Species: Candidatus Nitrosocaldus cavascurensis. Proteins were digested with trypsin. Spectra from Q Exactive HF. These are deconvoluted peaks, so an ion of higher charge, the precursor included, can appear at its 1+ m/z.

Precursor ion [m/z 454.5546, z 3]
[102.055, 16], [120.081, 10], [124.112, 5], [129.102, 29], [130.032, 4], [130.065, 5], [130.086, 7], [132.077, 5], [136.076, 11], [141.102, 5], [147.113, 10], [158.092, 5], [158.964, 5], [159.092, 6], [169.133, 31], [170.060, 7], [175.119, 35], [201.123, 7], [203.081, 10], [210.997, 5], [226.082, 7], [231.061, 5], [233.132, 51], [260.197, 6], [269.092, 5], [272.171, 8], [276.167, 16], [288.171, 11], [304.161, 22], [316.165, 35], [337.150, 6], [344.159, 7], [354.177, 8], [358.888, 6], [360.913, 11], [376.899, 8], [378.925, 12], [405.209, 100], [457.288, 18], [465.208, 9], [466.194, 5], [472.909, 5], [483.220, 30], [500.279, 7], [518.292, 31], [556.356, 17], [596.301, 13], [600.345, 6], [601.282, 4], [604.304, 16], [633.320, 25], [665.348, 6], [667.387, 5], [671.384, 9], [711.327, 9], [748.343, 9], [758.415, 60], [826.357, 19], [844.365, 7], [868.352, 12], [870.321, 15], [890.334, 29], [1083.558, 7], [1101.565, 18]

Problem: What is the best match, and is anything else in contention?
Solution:
  ENKELDDLTER (99%)

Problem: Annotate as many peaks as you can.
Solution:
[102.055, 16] a_1, [120.081, 10] ?, [124.112, 5] ?, [129.102, 29] ?, [130.032, 4] ?, [130.065, 5] ?, [130.086, 7] ?, [132.077, 5] ?, [136.076, 11] ?, [141.102, 5] ?, [147.113, 10] ?, [158.092, 5] y_1-NH3, [158.964, 5] ?, [159.092, 6] ?, [169.133, 31] ?, [170.060, 7] ?, [175.119, 35] y_1, [201.123, 7] ?, [203.081, 10] ?, [210.997, 5] ?, [226.082, 7] b_2-H2O, [231.061, 5] ?, [233.132, 51] ?, [260.197, 6] ?, [269.092, 5] ?, [272.171, 8] ?, [276.167, 16] ?, [288.171, 11] ?, [304.161, 22] y_2, [316.165, 35] ?, [337.150, 6] ?, [344.159, 7] ?, [354.177, 8] b_3-H2O, [358.888, 6] ?, [360.913, 11] ?, [376.899, 8] ?, [378.925, 12] ?, [405.209, 100] y_3, [457.288, 18] ?, [465.208, 9] ?, [466.194, 5] ?, [472.909, 5] ?, [483.220, 30] b_4-H2O, [500.279, 7] y_4-H2O, [518.292, 31] y_4, [556.356, 17] ?, [596.301, 13] b_5-H2O, [600.345, 6] ?, [601.282, 4] ?, [604.304, 16] ?, [633.320, 25] y_5, [665.348, 6] ?, [667.387, 5] ?, [671.384, 9] ?, [711.327, 9] b_6-H2O, [748.343, 9] y_6, [758.415, 60] ?, [826.357, 19] b_7-H2O, [844.365, 7] b_7, [868.352, 12] ?, [870.321, 15] ?, [890.334, 29] ?, [1083.558, 7] ?, [1101.565, 18] ?

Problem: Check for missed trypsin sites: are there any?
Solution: Missed cleavages: 1; C-terminal to K3.

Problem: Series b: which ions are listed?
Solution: b7.

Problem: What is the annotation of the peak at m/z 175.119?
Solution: The peak at m/z 175.119 comes from y_1, that is, the last residue (R), charge 1+.

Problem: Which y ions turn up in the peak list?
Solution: y1, y2, y3, y4, y5 and y6.